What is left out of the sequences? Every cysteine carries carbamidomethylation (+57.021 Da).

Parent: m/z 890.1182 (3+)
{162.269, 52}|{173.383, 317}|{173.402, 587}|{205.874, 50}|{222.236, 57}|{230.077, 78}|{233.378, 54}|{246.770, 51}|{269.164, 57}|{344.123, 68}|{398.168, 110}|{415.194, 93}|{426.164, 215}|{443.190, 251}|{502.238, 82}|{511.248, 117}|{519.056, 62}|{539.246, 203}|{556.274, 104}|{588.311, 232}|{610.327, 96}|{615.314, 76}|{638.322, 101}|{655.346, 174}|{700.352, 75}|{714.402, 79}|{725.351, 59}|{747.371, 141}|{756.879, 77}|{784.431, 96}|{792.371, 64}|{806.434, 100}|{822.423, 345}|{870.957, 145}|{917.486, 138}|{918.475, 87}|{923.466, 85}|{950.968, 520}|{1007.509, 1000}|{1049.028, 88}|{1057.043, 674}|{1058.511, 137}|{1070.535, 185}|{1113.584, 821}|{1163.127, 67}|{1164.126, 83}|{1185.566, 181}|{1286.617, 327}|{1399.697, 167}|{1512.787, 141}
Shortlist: {"GGDNVLVLCEVLLTDFTPHPTNTR": 0.99}
Theoretical neutral mass: 2667.3327 Da; Precursor error: +0.0 ppm; Matched intensity: 69%; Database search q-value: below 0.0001; Protein match: Glutamine synthetase (glnII, A0A0D8FUH5); Protein positions: 66-89; Taxon: Ferrimicrobium acidiphilum; Measured neutral mass: 2667.333 Da; Order not fixed by the main ion series: G1-D3, P18-H19, P20-R24
Peaks accounted for: 230.077 b3, 344.123 b4, 415.194 a5, 426.164 b5-NH3, 443.190 b5, 539.246 b6-NH3, 556.274 b6, 588.311 y5, 638.322 b7-NH3, 655.346 b7, 700.352 y12^2, 806.434 y14^2, 822.423 y7, 870.957 y15^2, 923.466 y8, 950.968 y16^2, 1007.509 y17^2, 1057.043 y18^2, 1070.535 y9, 1113.584 y19^2, 1163.127 y20^2, 1185.566 y10, 1286.617 y11, 1399.697 y12, 1512.787 y13

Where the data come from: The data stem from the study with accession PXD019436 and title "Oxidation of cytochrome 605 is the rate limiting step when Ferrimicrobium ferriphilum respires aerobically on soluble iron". Derived from Ferrimicrobium acidiphilum DSM 19497. Experimental condition: run type: fraction series; strain: DSM 19497; material: cells; fraction: basic reverse phase fraction 01. Digest: trypsin. The spectra come from Orbitrap Fusion, and fragmentation was by HCD.